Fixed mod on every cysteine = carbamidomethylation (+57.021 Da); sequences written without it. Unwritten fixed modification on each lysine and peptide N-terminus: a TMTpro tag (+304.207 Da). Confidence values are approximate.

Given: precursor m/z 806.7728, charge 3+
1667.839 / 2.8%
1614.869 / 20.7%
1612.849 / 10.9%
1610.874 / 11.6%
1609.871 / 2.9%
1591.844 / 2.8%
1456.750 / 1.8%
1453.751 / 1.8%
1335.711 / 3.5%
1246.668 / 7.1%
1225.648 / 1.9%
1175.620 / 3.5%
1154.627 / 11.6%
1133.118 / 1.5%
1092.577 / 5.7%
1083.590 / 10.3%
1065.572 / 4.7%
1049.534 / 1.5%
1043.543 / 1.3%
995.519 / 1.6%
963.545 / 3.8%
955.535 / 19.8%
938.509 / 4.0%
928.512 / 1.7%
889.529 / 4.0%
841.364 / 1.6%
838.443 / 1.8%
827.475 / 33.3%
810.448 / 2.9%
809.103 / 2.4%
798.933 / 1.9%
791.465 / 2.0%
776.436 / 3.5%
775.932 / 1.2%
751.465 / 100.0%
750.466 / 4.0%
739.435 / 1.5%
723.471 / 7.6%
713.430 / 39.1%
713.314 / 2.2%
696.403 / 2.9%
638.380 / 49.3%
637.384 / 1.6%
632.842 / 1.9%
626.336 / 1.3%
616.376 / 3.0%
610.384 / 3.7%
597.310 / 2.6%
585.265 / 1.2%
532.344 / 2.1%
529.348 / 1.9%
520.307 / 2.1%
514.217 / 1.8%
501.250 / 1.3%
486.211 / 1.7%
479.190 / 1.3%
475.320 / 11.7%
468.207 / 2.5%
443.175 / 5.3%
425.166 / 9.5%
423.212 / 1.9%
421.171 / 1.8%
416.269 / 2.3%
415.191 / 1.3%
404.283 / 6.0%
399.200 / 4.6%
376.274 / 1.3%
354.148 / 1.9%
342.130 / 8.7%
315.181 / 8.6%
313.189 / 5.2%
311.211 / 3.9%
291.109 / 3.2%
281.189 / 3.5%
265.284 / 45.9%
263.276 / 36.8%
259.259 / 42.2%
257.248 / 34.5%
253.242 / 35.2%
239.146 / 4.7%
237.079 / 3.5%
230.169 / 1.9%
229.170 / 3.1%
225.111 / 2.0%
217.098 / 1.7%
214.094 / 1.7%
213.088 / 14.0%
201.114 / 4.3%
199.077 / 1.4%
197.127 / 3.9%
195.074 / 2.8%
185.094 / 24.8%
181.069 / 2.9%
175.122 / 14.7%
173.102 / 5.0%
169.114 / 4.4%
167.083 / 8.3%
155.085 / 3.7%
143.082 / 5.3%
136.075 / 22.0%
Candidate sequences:
1. VAYIPDETAAQQNPSLQLR - secure, 99%
Precursor neutral mass: 2417.297 Da
Labelled peaks: {"136.075": "immonium Y", "143.082": "internal AA", "167.083": "internal PS-H2O", "175.122": "y_1", "185.094": "internal PS", "213.088": "internal PD", "214.094": "internal PD+i", "342.130": "internal PDE", "399.200": "internal AAQQ", "404.283": "b_1", "416.269": "y_3", "443.175": "internal PDET", "475.320": "b_2", "514.217": "internal PDETA", "529.348": "y_4", "610.384": "a_3", "616.376": "y_5", "638.380": "b_3", "696.403": "y_6-NH3", "713.430": "y_6", "723.471": "a_4", "751.465": "b_4", "810.448": "y_7-NH3", "827.475": "y_7", "938.509": "y_8-NH3", "955.535": "y_8", "963.545": "b_6", "1065.572": "y_9-H2O", "1083.590": "y_9", "1092.577": "b_7", "1154.627": "y_10", "1175.620": "b_8-H2O", "1225.648": "y_11", "1246.668": "b_9-H2O", "1335.711": "b_10", "1591.844": "b_12", "1667.839": "y_15"}

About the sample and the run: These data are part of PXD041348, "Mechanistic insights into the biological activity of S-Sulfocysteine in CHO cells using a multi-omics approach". Sample origin: Cricetulus griseus. The sample: run type: fraction series; strain: CHO-K1 GS; material: cells; extract: tryptic peptides, high pH reversed-phase fraction; fraction: fraction 2. The digest was prepared with trypsin. Tandem mass spectra were obtained on timsTOF Pro.